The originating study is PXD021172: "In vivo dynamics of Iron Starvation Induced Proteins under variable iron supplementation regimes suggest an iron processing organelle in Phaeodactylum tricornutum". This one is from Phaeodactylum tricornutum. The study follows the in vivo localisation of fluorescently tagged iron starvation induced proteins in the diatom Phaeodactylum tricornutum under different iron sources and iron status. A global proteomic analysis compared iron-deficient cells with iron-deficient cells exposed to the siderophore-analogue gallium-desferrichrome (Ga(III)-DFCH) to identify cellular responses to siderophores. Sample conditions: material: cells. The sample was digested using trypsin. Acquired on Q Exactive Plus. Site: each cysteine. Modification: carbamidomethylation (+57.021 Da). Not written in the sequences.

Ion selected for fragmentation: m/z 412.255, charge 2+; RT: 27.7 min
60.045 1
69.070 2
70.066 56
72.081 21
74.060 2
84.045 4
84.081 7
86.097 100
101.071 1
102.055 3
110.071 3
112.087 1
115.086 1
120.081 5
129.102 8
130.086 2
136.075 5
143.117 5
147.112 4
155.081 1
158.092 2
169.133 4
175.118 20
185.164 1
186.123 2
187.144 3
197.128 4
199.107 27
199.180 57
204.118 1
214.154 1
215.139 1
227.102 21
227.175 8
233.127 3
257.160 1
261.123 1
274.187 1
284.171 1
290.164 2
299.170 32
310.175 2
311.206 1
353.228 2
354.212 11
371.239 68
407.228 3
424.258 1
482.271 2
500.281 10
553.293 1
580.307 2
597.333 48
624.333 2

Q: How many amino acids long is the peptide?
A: Number of residues: 7.

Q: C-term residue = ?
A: R, that is, arginine.

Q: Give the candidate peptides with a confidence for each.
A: LIPEPVR
Confidence: 99%

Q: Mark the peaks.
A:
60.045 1 ?
69.070 2 ?
70.066 56 imm P
72.081 21 imm V
74.060 2 ?
84.045 4 imm E-H2O
84.081 7 ?
86.097 100 imm L/I
101.071 1 ?
102.055 3 imm E
110.071 3 ?
112.087 1 imm R-NH3
115.086 1 ?
120.081 5 ?
129.102 8 ?
130.086 2 ?
136.075 5 ?
143.117 5 ?
147.112 4 ?
155.081 1 ?
158.092 2 y1-NH3
169.133 4 internal PV-CO
175.118 20 y1
185.164 1 ?
186.123 2 ?
187.144 3 ?
197.128 4 internal PV
199.107 27 internal PE-CO
199.180 57 a2
204.118 1 ?
214.154 1 ?
215.139 1 ?
227.102 21 internal PE
227.175 8 b2
233.127 3 ?
257.160 1 y2-NH3
261.123 1 ?
274.187 1 y2
284.171 1 ?
290.164 2 y5-H2O++
299.170 32 y5++
310.175 2 ?
311.206 1 ?
353.228 2 y3-H2O
354.212 11 y3-NH3
371.239 68 y3
407.228 3 ?
424.258 1 ?
482.271 2 y4-H2O
500.281 10 y4
553.293 1 ?
580.307 2 y5-NH3
597.333 48 y5
624.333 2 ?

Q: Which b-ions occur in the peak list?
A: b2.